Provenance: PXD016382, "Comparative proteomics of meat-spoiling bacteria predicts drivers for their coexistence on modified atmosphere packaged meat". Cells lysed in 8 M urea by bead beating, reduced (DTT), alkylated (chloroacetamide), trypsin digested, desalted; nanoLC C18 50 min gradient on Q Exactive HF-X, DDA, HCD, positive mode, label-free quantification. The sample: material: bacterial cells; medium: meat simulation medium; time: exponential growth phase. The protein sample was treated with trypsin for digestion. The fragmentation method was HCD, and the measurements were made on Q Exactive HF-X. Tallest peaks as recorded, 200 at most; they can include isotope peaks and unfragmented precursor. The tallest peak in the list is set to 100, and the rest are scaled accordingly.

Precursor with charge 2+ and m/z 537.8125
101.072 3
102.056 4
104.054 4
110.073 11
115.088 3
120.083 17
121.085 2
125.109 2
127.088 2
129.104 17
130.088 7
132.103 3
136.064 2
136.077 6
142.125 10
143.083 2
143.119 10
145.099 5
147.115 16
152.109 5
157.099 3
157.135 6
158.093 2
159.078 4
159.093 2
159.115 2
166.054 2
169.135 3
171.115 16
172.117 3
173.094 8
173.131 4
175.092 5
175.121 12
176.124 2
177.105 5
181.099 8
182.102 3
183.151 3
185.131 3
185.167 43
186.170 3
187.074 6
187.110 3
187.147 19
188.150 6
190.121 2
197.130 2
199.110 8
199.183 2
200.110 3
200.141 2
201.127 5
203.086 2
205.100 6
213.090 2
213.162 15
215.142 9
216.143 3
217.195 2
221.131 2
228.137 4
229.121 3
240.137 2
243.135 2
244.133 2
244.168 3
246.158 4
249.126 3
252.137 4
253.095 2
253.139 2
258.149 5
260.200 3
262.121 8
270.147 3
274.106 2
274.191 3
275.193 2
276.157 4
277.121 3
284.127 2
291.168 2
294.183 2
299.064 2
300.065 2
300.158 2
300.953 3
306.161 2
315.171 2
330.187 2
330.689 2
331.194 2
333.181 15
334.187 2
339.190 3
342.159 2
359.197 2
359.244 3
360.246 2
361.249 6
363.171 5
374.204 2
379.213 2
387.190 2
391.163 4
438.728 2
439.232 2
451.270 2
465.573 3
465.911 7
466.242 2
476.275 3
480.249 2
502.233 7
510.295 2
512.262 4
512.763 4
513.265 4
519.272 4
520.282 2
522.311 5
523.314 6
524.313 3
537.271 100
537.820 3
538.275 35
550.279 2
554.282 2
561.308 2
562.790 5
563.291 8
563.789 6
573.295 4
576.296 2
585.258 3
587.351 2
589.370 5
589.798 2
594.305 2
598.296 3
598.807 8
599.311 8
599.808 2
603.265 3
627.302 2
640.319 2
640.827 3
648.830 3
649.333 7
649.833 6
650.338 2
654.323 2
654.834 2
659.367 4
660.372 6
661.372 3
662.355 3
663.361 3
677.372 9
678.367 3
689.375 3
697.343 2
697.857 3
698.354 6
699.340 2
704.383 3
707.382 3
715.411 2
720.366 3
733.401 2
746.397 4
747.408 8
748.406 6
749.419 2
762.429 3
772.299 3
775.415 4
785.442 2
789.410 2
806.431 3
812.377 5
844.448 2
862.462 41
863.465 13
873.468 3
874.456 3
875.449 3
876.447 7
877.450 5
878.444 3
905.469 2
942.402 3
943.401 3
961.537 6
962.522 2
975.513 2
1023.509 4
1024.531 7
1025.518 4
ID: IVSADIDTLK [confident, 99%]
Chemical formula: C47H83N11O17; Calculated monoisotopic mass: 1073.5968 Da; Precursor neutral mass: 1073.610 Da; Specificity: one end was not made by the enzyme; Residues whose order the peaks leave open: S3-A4
Explained peaks:
ion	m/z
a2	185.17
y8	862.46
y1-18	129.10
y1	147.12
b2	213.16
y8+i	863.47
y1-17	130.09
y9	961.54
y3	361.25
internal-VSA	258.15
y5	589.37
y4	476.28
y6	704.38
a2+i	186.17
y2	260.20
internal-VSA-18	240.14
y8-18	844.45
internal-SADI	387.19
internal-ADI	300.16
y7-18(2+)	379.21
internal-SAD	274.11